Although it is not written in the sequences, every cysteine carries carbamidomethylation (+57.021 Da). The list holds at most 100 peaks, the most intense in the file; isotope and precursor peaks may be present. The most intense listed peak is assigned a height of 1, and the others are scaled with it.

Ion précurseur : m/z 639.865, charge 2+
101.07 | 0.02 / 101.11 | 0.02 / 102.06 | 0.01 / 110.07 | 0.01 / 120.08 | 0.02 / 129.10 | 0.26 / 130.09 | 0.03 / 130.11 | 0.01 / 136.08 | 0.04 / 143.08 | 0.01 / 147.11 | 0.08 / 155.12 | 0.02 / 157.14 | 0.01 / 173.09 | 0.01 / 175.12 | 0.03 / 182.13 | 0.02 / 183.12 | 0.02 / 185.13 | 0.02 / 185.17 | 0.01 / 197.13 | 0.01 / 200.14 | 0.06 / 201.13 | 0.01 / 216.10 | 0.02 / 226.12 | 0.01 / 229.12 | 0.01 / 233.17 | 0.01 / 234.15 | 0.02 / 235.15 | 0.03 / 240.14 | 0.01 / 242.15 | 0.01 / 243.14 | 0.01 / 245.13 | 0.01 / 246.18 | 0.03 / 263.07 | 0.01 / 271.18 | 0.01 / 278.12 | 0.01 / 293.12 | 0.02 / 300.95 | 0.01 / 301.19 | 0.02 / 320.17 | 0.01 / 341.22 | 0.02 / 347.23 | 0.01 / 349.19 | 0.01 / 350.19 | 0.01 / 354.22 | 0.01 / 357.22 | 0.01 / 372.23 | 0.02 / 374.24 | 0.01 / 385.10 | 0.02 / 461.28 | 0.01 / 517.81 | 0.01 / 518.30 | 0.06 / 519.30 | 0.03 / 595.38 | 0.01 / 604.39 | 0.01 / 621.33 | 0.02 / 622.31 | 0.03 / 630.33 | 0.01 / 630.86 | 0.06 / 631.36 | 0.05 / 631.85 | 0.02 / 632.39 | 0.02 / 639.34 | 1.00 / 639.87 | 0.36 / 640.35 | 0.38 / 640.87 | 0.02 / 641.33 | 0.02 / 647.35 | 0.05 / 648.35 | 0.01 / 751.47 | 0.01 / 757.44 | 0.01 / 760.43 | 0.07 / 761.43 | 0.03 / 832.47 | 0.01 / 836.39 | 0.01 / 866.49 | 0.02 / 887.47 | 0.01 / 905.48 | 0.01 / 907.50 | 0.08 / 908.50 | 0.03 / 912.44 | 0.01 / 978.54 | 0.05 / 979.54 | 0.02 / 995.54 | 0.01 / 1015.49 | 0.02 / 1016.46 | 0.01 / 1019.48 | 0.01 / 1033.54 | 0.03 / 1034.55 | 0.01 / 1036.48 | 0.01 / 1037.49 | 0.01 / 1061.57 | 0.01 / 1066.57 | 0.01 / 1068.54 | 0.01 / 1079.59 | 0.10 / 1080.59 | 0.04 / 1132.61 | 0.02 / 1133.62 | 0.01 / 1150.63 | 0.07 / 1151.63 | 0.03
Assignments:
ion	m/z
Q immonium	101.07
a_1	101.11
E immonium	102.06
F immonium	120.08
y_1-H2O	129.10
y_1-NH3	130.09
y_1-H2O isotope	130.11
y_1	147.11
int. AT	173.09
b_2-H2O	182.13
b_2-NH3	183.12
b_2	200.14
int. SQ	216.10
int. LE	243.14
y_2	246.18
b_3	301.19
int. TAF	320.17
b_4-H2O	354.22
y_3-NH3	357.22
b_4	372.23
y_3	374.24
y_4	461.28
y_5	518.30
y_5 isotope	519.30
parent-H2O++	630.86
parent-H2O++ isotope	631.36
parent++	639.87
y_6	647.35
y_6 isotope	648.35
y_7	760.43
y_7 isotope	761.43
b_9-H2O	887.47
b_9	905.48
y_8	907.50
y_8 isotope	908.50
y_9	978.54
y_9 isotope	979.54
b_10	1033.54
b_10 isotope	1034.55
y_10-H2O	1061.57
y_10	1079.59
y_10 isotope	1080.59
b_11	1132.61
b_11 isotope	1133.62
y_11	1150.63
y_11 isotope	1151.63
Rank 1: KATAFLEGSQVK
Probability correct: 99%
Mods: none
Molecular formula: C57H95N15O18
Theoretical neutral mass: 1277.6980 Da
Explained intensity: 48%
Cleavages seen: 11 of 11
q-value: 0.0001
Protein: Deoxyribose-phosphate aldolase (deoC, A0A5F0MBS3)
Protein positions: 47-58
Species: Carnobacterium divergens
Measured neutral mass: 1277.715 Da
Order not fixed by the main ion series: none

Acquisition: Conditions of this sample: material: bacterial cells; medium: meat simulation medium; time: exponential growth phase. The protein sample was treated with trypsin for digestion. The mass spectrometer used was Q Exactive HF-X, with HCD as the fragmentation method.